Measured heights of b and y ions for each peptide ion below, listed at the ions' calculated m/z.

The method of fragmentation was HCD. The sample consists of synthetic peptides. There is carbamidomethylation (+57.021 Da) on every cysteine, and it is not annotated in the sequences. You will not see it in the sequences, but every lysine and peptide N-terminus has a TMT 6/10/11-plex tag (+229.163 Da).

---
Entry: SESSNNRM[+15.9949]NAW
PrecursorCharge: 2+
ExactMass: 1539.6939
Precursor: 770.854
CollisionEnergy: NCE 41
ions:
  1004.496: 49  # b7
  848.395: 966  # b6
  734.352: 999  # b5
  620.309: 639  # b4
  533.277: 688  # b3
  502.752: 557  # b7++
  446.245: 884  # b2
  317.202: 491  # b1
  276.134: 180  # y2
  205.097: 328  # y1

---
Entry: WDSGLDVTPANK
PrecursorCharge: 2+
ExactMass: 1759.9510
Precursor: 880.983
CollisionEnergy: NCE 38
ions:
  1385.690: 20  # b11
  1345.716: 30  # y11
  1271.647: 20  # b10
  1230.689: 80  # y10
  1143.657: 40  # y9
  1103.557: 170  # b8
  1002.509: 180  # b7
  973.552: 70  # y7
  903.441: 669  # b6
  858.525: 180  # y6
  788.414: 120  # b5
  759.456: 240  # y5
  675.330: 170  # b4
  658.409: 999  # y4
  618.308: 110  # b3
  561.356: 50  # y3
  531.276: 609  # b2
  490.319: 240  # y2
  416.250: 250  # b1
  376.276: 310  # y1

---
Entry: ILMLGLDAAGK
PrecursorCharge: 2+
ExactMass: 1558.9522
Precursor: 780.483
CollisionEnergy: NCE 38
ions:
  1217.713: 430  # y10
  1127.670: 100  # b9
  1104.628: 330  # y9
  1056.632: 160  # b8
  985.595: 430  # b7
  973.588: 380  # y8
  870.568: 140  # b6
  860.504: 729  # y7
  803.482: 160  # y6
  757.484: 370  # b5
  700.463: 450  # b4
  690.398: 370  # y5
  587.379: 869  # b3
  575.371: 899  # y4
  504.334: 450  # y3
  456.338: 909  # b2
  433.297: 500  # y2
  376.276: 340  # y1
  343.254: 999  # b1